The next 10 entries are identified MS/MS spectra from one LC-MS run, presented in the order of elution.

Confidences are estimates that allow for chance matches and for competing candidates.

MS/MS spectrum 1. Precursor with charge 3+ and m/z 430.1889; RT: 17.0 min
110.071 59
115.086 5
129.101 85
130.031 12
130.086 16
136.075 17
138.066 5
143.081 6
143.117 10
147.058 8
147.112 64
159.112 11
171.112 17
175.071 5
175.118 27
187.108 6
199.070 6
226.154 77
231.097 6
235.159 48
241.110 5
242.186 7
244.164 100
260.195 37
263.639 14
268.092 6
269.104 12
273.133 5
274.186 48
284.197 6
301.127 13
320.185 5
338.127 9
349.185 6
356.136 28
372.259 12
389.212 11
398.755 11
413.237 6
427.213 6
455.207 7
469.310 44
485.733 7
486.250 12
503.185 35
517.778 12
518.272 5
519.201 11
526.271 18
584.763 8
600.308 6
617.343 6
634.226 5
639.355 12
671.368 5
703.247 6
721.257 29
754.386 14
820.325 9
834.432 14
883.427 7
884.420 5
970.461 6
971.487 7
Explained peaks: 175.118 y1 +R; 274.186 y2 +V; 389.212 y3 +D; 526.271 y4 +H; 263.639 y4²⁺; 639.355 y5 +L; 320.185 y5²⁺; 754.386 y6 +D; 883.427 y7 +E; 970.461 y8 +S; 485.733 y8²⁺; 147.058 a1; 110.071 immonium H
Best match: C[+71.0371]GSSEDLHDVR
Reliability: probable
Likely also present: VSMHYSDPKPK, charge 3, m/z 430.21; its peaks: 147.112 y1; 187.108 b2; 244.164 y2; 372.259 y3; 455.207 b4; 469.310 y4; 671.368 y6; 820.325 b7; 834.432 y7; 971.487 y8

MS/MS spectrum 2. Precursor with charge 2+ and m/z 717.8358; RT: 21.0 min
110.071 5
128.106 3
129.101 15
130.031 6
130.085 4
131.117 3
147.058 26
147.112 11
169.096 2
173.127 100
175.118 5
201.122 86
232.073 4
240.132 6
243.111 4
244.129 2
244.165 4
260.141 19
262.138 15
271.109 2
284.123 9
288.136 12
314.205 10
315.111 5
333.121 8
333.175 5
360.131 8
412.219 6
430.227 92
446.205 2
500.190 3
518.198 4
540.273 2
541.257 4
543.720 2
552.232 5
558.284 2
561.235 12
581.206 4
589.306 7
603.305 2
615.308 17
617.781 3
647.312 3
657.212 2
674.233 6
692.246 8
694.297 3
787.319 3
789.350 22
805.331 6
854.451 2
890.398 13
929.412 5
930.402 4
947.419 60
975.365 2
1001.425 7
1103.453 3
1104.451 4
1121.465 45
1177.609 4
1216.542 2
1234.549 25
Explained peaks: 147.112 y1 +K; 262.138 y2 +D; 333.175 y3 +A; 430.227 y4 +P; 558.284 y5 +Q; 615.308 y6 +G; 789.350 y7 +C[+71.0371]; 890.398 y8 +T; 947.419 y9 +G; 1121.465 y10 +C[+71.0371]; 561.235 y10²⁺; 1234.549 y11 +L; 617.781 y11²⁺; 201.122 b2 +TV; 314.205 b3 +L; 129.101 y1-H2O; 130.085 y1-NH3; 244.129 y2-H2O; 412.219 y4-H2O; 540.273 y5-H2O; 541.257 y5-NH3; 929.412 y9-H2O; 930.402 y9-NH3; 1103.453 y10-H2O; 552.232 y10-H2O²⁺; 1216.542 y11-H2O; 173.127 a2; 169.096 int PA; 232.073 int C[+71.0371]G; 260.141 int LC[+71.0371]-CO; 284.123 int PAD; 288.136 int LC[+71.0371]; 315.111 int C[+71.0371]GT-H2O; 333.121 int C[+71.0371]GT; 360.131 int C[+71.0371]GQ; 446.205 int LC[+71.0371]GT; 1104.451 y10-H2O 13C
Best match: TVLC[+71.0371]GTC[+71.0371]GQPADK
Reliability: probable

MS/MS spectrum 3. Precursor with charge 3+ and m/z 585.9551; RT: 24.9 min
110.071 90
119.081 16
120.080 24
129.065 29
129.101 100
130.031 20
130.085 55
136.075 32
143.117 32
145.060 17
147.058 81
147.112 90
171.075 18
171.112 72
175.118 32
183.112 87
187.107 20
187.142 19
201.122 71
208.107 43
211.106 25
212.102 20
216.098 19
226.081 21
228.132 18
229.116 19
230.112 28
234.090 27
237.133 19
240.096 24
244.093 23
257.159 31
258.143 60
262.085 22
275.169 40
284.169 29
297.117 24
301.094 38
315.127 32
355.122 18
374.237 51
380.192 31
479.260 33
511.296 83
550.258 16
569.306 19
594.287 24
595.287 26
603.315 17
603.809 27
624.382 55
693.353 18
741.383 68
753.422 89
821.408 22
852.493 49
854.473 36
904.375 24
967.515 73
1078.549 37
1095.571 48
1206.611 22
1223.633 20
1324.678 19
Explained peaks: 147.112 y1 +K; 275.169 y2 +Q; 374.237 y3 +V; 511.296 y4 +H; 624.382 y5 +L; 753.422 y6 +E; 852.493 y7 +V; 967.515 y8 +D; 1095.571 y9 +Q; 1223.633 y10 +Q; 1324.678 y11 +T; 171.112 b2 +IG; 258.143 b3 +S; 904.375 b8; 129.101 y1-H2O; 130.085 y1-NH3; 257.159 y2-H2O; 1078.549 y9-NH3; 1206.611 y10-NH3; 603.315 y10-H2O²⁺; 603.809 y10-NH3²⁺; 143.117 a2; 145.060 int GS; 201.122 int VE-CO; 211.106 int VE-H2O; 212.102 int TQ-H2O; 216.098 int QD-CO; 228.132 int VQ; 229.116 int VE; 230.112 int TQ; 234.090 int SC[+71.0371]-CO; 237.133 int HV; 244.093 int QD; 262.085 int SC[+71.0371]; 380.192 int ELH; 479.260 int VELH; 110.071 immonium H
Best match: IGSC[+71.0371]TQQDVELHVQK
Reliability: probable

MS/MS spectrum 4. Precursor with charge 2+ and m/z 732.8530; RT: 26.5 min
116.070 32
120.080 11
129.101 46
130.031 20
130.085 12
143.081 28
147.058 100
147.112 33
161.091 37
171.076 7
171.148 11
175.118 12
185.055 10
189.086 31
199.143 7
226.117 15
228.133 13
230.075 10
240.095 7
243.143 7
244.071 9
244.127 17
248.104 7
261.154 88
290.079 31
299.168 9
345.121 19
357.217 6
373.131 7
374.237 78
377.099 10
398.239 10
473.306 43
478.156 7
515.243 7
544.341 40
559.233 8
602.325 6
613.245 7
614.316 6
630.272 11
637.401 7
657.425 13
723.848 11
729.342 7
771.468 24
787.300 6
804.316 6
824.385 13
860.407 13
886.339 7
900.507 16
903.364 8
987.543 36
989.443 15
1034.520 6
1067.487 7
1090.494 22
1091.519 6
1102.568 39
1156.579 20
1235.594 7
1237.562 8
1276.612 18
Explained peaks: 147.112 y1 +K; 261.154 y2 +N; 374.237 y3 +I; 473.306 y4 +V; 544.341 y5 +A; 657.425 y6 +L; 771.468 y7 +N; 900.507 y8 +E; 987.543 y9 +S; 1102.568 y10 +D; 1276.612 y11 +C[+71.0371]; 189.086 b2 +ST; 478.156 b4 +C[+71.0371]D; 129.101 y1-H2O; 130.085 y1-NH3; 243.143 y2-H2O; 244.127 y2-NH3; 171.076 b2-H2O; 345.121 b3-H2O; 161.091 a2; 723.848 precursor-H2O²⁺; 228.133 int NL; 290.079 int C[+71.0371]D; 299.168 int NLA; 398.239 int NLAV
Best match: STC[+71.0371]DSENLAVINK
Reliability: probable
Likely also present: NDFTEEEEAQVR, charge 2, m/z 733.82; its peaks: 175.118 y1; 230.075 b2; 602.325 y5; 860.407 y7; 989.443 y8; 1090.494 y9; 1237.562 y10

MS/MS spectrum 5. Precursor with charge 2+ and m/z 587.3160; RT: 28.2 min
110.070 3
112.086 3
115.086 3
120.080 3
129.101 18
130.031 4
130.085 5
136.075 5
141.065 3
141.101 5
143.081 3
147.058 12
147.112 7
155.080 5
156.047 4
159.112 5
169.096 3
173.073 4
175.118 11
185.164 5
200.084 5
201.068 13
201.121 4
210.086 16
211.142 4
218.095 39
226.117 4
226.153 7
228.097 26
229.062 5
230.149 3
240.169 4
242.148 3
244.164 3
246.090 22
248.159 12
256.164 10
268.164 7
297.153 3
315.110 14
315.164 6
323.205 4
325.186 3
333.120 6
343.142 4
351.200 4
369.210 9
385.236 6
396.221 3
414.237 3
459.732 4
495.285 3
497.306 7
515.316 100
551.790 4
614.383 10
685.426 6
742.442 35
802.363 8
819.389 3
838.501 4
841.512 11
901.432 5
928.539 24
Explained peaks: 147.112 y1 +K; 248.159 y2 +T; 515.316 y5 +PGI; 614.383 y6 +V; 685.426 y7 +A; 742.442 y8 +G; 841.512 y9 +V; 928.539 y10 +S; 551.790 y11²⁺ +C[+71.0371]; 246.090 b2 +AC[+71.0371]; 333.120 b3 +S; 129.101 y1-H2O; 130.085 y1-NH3; 230.149 y2-H2O; 497.306 y5-H2O; 315.110 b3-H2O; 218.095 a2; 155.080 int PG; 268.164 int AVP; 315.164 int SVGA; 325.186 int GAVP; 369.210 int PGIT
Best match: AC[+71.0371]SVGAVPGITK
Reliability: probable

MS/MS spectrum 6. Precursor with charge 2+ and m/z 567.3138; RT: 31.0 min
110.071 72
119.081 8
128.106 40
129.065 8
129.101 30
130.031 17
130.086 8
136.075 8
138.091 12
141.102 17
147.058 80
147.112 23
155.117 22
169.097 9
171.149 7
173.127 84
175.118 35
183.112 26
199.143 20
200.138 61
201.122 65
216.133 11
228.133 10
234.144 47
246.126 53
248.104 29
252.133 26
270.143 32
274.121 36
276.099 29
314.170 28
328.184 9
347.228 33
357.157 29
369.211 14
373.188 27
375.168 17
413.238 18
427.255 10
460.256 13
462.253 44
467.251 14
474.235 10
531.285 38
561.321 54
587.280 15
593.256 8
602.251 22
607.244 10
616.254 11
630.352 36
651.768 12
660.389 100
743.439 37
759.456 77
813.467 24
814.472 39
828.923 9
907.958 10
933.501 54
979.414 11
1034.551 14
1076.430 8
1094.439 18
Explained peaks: 147.112 y1 +K; 234.144 y2 +S; 347.228 y3 +I; 462.253 y4 +D; 561.321 y5 +V; 660.389 y6 +V; 759.456 y7 +V; 933.501 y8 +C[+71.0371]; 467.251 y8²⁺; 1034.551 y9 +T; 201.122 b2 +VT; 375.168 b3 +C[+71.0371]; 474.235 b4 +V; 129.101 y1-H2O; 130.086 y1-NH3; 216.133 y2-H2O; 183.112 b2-H2O; 357.157 b3-H2O; 173.127 a2; 314.170 int VVD; 328.184 int VDI; 373.188 int C[+71.0371]VV; 413.238 int VVVD; 427.255 int VVDI
Best match: VTC[+71.0371]VVVDISK
Reliability: probable

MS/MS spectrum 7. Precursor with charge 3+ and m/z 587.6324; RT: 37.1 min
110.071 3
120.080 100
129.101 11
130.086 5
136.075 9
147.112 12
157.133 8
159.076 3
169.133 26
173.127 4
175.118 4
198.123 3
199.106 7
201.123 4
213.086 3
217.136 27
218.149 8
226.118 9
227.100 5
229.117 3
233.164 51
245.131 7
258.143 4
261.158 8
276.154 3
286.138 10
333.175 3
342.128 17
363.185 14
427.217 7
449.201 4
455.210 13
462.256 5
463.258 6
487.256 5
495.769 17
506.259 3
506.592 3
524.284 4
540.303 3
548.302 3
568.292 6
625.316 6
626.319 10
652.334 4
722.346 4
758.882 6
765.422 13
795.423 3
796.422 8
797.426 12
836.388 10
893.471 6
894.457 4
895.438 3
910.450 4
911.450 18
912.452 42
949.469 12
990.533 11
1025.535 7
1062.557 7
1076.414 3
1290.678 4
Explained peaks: 147.112 y1 +K; 218.149 y2 +A; 333.175 y3 +D; 548.302 y5 +SK; 722.346 y6 +C[+71.0371]; 836.388 y7 +N; 949.469 y8 +I; 1062.557 y9 +I; 1290.678 y11 +DI; 758.882 y13²⁺ +PE; 506.259 y13³⁺; 245.131 b2 +IM; 129.101 y1-H2O; 130.086 y1-NH3; 201.123 y2-NH3; 217.136 a2; 506.592 y13³⁺ 13C
Best match: IMPEDIIINC[+71.0371]SKDAK
Reliability: probable

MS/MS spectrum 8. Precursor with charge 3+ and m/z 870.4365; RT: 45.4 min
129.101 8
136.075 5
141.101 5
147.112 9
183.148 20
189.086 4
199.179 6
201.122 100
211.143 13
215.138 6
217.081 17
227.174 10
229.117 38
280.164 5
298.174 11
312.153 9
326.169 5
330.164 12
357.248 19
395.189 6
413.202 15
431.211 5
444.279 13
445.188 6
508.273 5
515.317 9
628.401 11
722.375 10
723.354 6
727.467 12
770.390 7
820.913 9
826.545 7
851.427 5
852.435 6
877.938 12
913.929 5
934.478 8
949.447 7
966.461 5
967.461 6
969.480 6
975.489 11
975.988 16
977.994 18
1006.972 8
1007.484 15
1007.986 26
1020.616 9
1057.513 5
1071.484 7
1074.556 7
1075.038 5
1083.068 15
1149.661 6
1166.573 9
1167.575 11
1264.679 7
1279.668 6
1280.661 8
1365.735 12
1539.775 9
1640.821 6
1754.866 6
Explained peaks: 147.112 y1 +K; 357.248 y3 +PL; 444.279 y4 +S; 515.317 y5 +A; 628.401 y6 +L; 727.467 y7 +V; 1020.616 y10 +GHV; 1149.661 y11 +E; 1264.679 y12 +D; 1365.735 y13 +T; 1539.775 y14 +C[+71.0371]; 770.390 y14²⁺; 1640.821 y15 +T; 820.913 y15²⁺; 1754.866 y16 +N; 877.938 y16²⁺; 934.478 y17²⁺ +L; 977.994 y18²⁺ +S; 1083.068 y20²⁺ +PL; 229.117 b2 +DI; 330.164 b3 +T; 445.188 b4 +D; 969.480 b9; 129.101 y1-H2O; 1074.556 y20-NH3²⁺; 312.153 b3-H2O; 201.122 a2; 183.148 int PL-CO; 211.143 int PL; 215.138 int IT; 280.164 int PLS-H2O; 298.174 int PLS; 326.169 int DPL; 413.202 int DPLS
Best match: DITDPLSLNTC[+71.0371]TDEGHVVLASPLK
Reliability: probable
Likely also present: TDITYPAGFM(+15.99)DVISIDKTGENFR, charge 3, m/z 869.41; its peaks: 217.081 b2; 431.211 b4; 851.427 y7; 966.461 y8; 1166.573 y10

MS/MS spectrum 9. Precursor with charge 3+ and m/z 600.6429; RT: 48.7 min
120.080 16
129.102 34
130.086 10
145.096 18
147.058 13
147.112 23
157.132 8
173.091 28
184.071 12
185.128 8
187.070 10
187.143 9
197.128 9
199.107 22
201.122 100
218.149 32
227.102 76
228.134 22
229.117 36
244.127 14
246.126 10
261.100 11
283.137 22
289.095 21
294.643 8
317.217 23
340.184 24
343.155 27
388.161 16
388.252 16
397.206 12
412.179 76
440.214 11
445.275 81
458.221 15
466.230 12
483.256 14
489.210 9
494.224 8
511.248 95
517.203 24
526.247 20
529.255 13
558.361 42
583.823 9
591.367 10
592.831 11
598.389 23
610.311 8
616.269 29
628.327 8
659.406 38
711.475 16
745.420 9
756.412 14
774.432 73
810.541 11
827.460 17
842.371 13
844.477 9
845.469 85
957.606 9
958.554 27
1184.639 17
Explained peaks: 147.112 y1 +K; 218.149 y2 +A; 317.217 y3 +V; 388.252 y4 +A; 445.275 y5 +G; 558.361 y6 +L; 659.406 y7 +T; 774.432 y8 +D; 845.469 y9 +A; 958.554 y10 +I; 1184.639 y12 +PE; 592.831 y12²⁺; 229.117 b2 +DL; 343.155 b3 +N; 517.203 b4 +C[+71.0371]; 616.269 b5 +V; 842.371 b7 +PE; 129.102 y1-H2O; 130.086 y1-NH3; 756.412 y8-H2O; 827.460 y9-H2O; 583.823 y12-H2O²⁺; 201.122 a2; 489.210 a4; 157.132 int IA-CO; 185.128 int IA; 187.070 int AD; 197.128 int VP; 199.107 int PE-CO; 227.102 int PE; 228.134 int LN; 261.100 int NC[+71.0371]-CO; 289.095 int NC[+71.0371]; 340.184 int PEI; 388.161 int NC[+71.0371]V; 526.247 int PEIAD
Best match: DLNC[+71.0371]VPEIADTLGAVAK
Reliability: probable

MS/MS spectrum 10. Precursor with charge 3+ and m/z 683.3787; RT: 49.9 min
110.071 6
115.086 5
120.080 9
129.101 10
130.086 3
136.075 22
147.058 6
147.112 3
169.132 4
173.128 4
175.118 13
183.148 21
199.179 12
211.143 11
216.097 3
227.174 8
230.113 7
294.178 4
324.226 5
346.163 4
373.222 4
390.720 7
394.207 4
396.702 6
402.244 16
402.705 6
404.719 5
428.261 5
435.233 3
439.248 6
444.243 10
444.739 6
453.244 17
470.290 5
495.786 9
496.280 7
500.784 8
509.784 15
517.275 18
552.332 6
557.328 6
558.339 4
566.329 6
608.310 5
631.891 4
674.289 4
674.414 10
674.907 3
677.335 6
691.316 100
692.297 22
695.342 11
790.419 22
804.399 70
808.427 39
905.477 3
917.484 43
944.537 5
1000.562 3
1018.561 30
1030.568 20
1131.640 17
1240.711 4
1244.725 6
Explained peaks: 175.118 y1 +R; 402.244 y3 +NL; 517.275 y4 +D; 691.316 y5 +C[+71.0371]; 346.163 y5²⁺; 804.399 y6 +I; 402.705 y6²⁺; 917.484 y7 +L; 1030.568 y8 +L; 1240.711 y10 +PL; 230.113 b2 +TQ; 608.310 b5 +LQH; 695.342 b6 +S; 808.427 b7 +L; 404.719 b7²⁺; 905.477 b8 +P; 453.244 b8²⁺; 1018.561 b9 +L; 509.784 b9²⁺; 1131.640 b10 +L; 566.329 b10²⁺; 1244.725 b11 +L; 674.289 y5-NH3; 677.335 b6-H2O; 790.419 b7-H2O; 444.243 b8-H2O²⁺; 444.739 b8-NH3²⁺; 1000.562 b9-H2O; 500.784 b9-H2O²⁺; 557.328 b10-H2O²⁺; 183.148 int LP-CO; 199.179 int LL-CO; 211.143 int LP; 227.174 int LL; 324.226 int LPL; 435.233 int HSLP; 110.071 immonium H
Best match: TQLQHSLPLLLIC[+71.0371]DNLR
Reliability: probable

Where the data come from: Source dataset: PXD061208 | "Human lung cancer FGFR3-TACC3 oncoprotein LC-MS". Taxon: Homo sapiens. Conditions of this sample: strain: A549; material: cell lysate immunoprecipitate; extract: anti-FLAG immunoprecipitation. Protease for the digest: trypsin. MS instrument: Orbitrap Exploris 480 | fragmentation: HCD.